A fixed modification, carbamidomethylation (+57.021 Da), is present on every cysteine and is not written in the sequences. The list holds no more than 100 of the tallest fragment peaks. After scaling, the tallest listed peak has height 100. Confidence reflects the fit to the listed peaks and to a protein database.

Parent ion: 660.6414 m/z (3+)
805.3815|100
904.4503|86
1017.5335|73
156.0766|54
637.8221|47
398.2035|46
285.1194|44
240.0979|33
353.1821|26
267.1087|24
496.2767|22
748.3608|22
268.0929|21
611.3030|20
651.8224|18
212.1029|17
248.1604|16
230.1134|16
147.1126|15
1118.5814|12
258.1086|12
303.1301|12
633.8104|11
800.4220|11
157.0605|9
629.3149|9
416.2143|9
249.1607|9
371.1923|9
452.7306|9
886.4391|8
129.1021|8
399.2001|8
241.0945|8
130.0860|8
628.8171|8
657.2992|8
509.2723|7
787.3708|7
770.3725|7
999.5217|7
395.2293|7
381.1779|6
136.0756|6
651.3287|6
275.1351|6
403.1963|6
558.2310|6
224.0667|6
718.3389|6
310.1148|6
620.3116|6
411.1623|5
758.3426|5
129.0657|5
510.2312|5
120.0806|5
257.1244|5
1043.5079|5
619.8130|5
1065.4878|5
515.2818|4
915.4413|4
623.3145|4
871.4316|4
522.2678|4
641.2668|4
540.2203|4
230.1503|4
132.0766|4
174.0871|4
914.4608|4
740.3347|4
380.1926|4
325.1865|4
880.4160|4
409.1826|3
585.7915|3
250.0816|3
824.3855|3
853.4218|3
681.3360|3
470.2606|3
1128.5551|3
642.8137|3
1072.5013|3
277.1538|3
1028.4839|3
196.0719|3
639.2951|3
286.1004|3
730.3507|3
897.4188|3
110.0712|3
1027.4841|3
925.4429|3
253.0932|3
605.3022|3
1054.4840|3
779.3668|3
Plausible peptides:
#1 RAPSPDGFSPYSPEETSR: 60%
Ion assignments:
- 120.0806: imm(F)
- 136.0756: imm(Y)
- 403.1963: y7^2
- 681.3360: b7
- 718.3389: y6
- 787.3708: y7-H2O
- 805.3815: y7
- 897.4188: b9-H2O
- 915.4413: b9
- 1065.4878: y9

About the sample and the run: The biological material was derived from Mus musculus. Sample conditions: material: keratinocytes; genotype: Cre-inducible TurboID-MAP3K1 transgenic. The peptides result from digestion with trypsin. Run on Orbitrap Eclipse, fragmented with HCD.